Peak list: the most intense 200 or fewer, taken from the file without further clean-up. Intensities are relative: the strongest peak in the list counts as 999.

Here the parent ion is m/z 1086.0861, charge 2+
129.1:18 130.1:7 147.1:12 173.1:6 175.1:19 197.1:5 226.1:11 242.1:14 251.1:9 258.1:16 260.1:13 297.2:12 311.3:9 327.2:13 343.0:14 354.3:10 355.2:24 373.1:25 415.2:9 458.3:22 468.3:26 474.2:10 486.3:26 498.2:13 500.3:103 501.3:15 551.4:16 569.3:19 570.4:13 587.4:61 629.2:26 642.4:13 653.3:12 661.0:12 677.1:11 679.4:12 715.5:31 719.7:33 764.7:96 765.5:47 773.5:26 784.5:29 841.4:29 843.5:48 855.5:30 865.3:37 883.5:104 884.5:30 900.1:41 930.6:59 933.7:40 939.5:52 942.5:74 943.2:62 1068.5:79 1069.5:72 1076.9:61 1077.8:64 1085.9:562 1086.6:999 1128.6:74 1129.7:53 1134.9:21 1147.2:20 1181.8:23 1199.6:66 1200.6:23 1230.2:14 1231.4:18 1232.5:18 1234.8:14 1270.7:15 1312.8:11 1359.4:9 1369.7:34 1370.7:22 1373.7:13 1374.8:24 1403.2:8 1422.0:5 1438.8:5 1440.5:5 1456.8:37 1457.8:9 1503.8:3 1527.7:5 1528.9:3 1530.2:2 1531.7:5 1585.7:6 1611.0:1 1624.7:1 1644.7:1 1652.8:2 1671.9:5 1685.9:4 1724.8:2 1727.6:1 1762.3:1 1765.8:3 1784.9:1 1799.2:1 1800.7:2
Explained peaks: 883.5 y_9; 500.3 y_5; 1128.6 y_12; 1199.6 y_13; 1076.9 precursor-H2O^2+; 1129.7 y_12 13C; 843.5 y_18^2+; 900.1 y_19^2+; 1456.8 y_16; 1369.7 y_15; 884.5 y_9 13C; 841.4 b_9-H2O; 468.3 b_5-H2O; 486.3 b_5; 373.1 b_4; 355.2 b_4-H2O; 458.3 a_5; 1370.7 y_15 13C; 129.1 y_1-H2O; 258.1 y_2-NH3; 501.3 y_5 13C; 1270.7 b_14-H2O; 242.1 b_3-H2O; 260.1 b_3; 147.1 y_1; 1312.8 y_14; 1457.8 y_16 13C; 173.1 b_2; 1671.9 b_18; 1685.9 y_18
Potential peptides: {"ATSLLTQSGLASSAPAKSPGAQK": "near certain, 99%"}
Formula: C92H159N27O33 | Precursor error: -0.8 ppm | Bonds covered: 12 of 22 | From protein: Ribosomal L1 domain-containing protein 1 (Rsl1d1, Q8BVY0) | Organism: Mus musculus | Residues the ladder does not order: A1-T2, T6-Q7, S12-A14, P15-S18, P19-Q22

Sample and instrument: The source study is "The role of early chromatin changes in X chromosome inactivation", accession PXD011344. Taxonomy: Mus musculus. Sample conditions: strain: TX1072 female embryonic stem cell line or derived clone; material: embryonic stem cell nuclear extract; extract: anti-FLAG immunoprecipitation, on-bead digest. The digestion used trypsin. Instrument = Orbitrap Fusion; fragmentation = HCD. Fragment m/z values are accurate only to about 0.5.